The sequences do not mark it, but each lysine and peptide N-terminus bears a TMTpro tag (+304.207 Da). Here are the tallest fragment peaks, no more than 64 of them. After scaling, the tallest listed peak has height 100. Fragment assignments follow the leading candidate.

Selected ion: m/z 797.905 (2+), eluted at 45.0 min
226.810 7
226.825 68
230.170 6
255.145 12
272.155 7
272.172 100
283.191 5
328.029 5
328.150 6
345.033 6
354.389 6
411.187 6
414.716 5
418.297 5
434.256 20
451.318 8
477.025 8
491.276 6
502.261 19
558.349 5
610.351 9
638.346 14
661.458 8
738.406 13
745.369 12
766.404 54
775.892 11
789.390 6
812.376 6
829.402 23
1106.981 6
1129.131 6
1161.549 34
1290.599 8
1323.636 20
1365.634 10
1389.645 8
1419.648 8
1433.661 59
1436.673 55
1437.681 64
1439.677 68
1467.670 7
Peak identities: 272.172 (y2) | 502.261 (y4) | 829.402 (y7) | 1161.549 (y10) | 434.256 (b1) | 491.276 (b2) | 638.346 (b3) | 766.404 (b4) | 1323.636 (b9) | 255.145 (y2-NH3) | 812.376 (y7-NH3) | 610.351 (a3) | 738.406 (a4) | 789.390 (precursor-NH3++) | 328.150 (internal-PTE)
Matches:
- EGFQPTETQ(deam)PR: 99%
Formula: C63[13C]7H108N16[15N]2O24
Calculated monoisotopic mass: 1593.7959 Da
Intensity explained: 42%
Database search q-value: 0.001

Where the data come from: Proteolysis: trypsin. Instrument | Orbitrap Fusion Lumos.